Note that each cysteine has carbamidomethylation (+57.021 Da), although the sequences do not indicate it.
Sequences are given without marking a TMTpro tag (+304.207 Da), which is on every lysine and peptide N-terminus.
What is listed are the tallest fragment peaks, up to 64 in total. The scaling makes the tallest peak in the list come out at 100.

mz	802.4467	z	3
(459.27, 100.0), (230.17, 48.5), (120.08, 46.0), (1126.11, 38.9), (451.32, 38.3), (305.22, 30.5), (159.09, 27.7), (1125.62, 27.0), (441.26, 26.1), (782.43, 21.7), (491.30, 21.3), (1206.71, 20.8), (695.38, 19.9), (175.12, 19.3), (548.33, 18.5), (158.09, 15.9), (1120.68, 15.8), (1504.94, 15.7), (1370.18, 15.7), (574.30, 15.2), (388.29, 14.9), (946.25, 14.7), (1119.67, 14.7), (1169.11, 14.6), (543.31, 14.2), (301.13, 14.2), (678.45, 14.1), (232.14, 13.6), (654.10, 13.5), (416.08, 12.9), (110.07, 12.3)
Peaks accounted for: {"immonium F": 120.08, "y1-NH3": 158.09, "immonium W": 159.09, "y1": 175.12, "y2": 232.14, "intact tag": 305.22, "y4-H2O": 441.26, "y4": 459.27, "b1": 491.30, "y5": 574.30, "b3": 695.38, "b4": 782.43, "y7": 1119.67, "y7 isotope": 1120.68}
Suggested sequence: WGFSFDEILKDQVGR (confidence 99%)
Mods: only the fixed ones
Chemical formula: C99[13C]14H171N23[15N]4O30
Theoretical neutral mass: 2404.3036 Da
Intensity explained: 53%
Bond coverage: 8 of 14
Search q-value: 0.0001
From protein: Regulator of G-protein signaling 6 (Rgs6, Q9Z2H2)
Precursor neutral mass: 2404.318 Da

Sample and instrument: The material is from Mus musculus. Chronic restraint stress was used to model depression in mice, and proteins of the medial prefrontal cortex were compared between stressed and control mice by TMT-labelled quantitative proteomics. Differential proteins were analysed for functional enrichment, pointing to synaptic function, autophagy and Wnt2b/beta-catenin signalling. Recorded for this sample: material: medial prefrontal cortex. The digestion used trypsin. Recorded on Orbitrap Fusion Lumos.